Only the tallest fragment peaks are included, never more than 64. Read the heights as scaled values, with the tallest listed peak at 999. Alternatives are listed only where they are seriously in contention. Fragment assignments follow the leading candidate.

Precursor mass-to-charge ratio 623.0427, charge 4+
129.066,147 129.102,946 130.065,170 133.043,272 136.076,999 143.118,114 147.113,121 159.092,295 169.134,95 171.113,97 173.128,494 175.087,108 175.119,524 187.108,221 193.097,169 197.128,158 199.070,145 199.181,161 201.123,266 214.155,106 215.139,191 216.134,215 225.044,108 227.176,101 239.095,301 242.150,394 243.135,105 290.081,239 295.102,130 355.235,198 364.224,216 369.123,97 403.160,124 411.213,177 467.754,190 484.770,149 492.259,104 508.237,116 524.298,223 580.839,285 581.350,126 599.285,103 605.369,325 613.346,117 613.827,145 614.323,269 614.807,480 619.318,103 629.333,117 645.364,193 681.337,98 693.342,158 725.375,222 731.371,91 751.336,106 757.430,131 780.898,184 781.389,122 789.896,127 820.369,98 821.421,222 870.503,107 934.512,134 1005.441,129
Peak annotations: 133.043 [imm C(cam)], 136.076 [imm Y], 175.119 [y1], 216.134 [b2], 411.213 [y6^2], 467.754 [y7^2], 508.237 [b4], 524.298 [y8^2], 580.839 [y9^2], 645.364 [y10^2], 725.375 [y11^2], 780.898 [y12-H2O^2], 781.389 [y12-NH3^2], 789.896 [y12^2], 821.421 [y6], 870.503 [y7-CH4SO]
Suggested sequence: SKYENEC[Carbamidomethyl]EC[Carbamidomethyl]Q[Deamidated]LLLKEM[Oxidation]LER (confidence 99%)
Modified residues: carbamidomethylation on C7, carbamidomethylation on C9, deamidation on Q10 and oxidation on M16 | Theoretical neutral mass: 2488.1284 Da | Bond coverage: 10 of 18 | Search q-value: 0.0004 | Organism: Homo sapiens | Precursor neutral mass: 2488.142 Da

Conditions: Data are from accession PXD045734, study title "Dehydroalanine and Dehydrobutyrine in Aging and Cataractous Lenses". Sample origin: Homo sapiens. Conditions of this sample: material: lens fiber cells; extract: urea-insoluble fraction; lens region: cortex. Proteins were subjected to digestion with trypsin. MS2 spectra: HCD, acquired on Q Exactive.